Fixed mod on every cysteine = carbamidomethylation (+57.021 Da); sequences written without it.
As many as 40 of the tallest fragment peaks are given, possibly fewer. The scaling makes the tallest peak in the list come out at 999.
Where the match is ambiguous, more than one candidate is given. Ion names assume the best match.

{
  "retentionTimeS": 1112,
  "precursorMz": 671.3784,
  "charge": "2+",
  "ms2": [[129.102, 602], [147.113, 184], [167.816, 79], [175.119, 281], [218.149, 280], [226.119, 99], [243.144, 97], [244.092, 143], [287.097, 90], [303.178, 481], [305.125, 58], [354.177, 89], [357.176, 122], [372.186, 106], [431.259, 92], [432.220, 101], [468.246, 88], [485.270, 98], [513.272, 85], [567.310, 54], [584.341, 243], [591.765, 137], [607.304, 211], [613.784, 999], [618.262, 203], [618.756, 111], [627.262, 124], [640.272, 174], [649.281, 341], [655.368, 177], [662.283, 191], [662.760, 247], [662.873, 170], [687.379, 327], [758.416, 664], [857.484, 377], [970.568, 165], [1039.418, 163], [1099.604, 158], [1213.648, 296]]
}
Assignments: {"y1 +K": 147.113, "y2 +A": 218.149, "y4 +NV": 431.259, "y7 +GAQ": 687.379, "y8 +A": 758.416, "y9 +V": 857.484, "y10 +L": 970.568, "y11 +E": 1099.604, "y12 +N": 1213.648, "b2 +KN": 243.144, "b3 +E": 372.186, "b4 +L": 485.270, "b5 +V": 584.341, "b6 +A": 655.368, "b10++": 513.272, "y1-H2O": 129.102, "b2-NH3": 226.119, "b3-H2O": 354.177, "b4-NH3": 468.246, "b5-NH3": 567.310, "parent-NH3++": 662.873, "internal NE": 244.092, "internal NEL": 357.176}
Match: KNELVAGAQNVAK (confidence 99%)
PTMs: none | Formula: C57H100N18O19 | Precursor error: +0.8 ppm | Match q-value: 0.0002 | From protein: Uncharacterized protein (PSYICH_LOCUS7382, A0A9P0GE83) | Residues: 958-970 | Species: Psylliodes chrysocephalus

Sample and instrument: The sample comes from Psylliodes chrysocephalus. Recorded for this sample: material: whole body, adult females (pool of 4). Peptides were produced with trypsin as the protease. MS/MS on Q Exactive, fragmentation by HCD.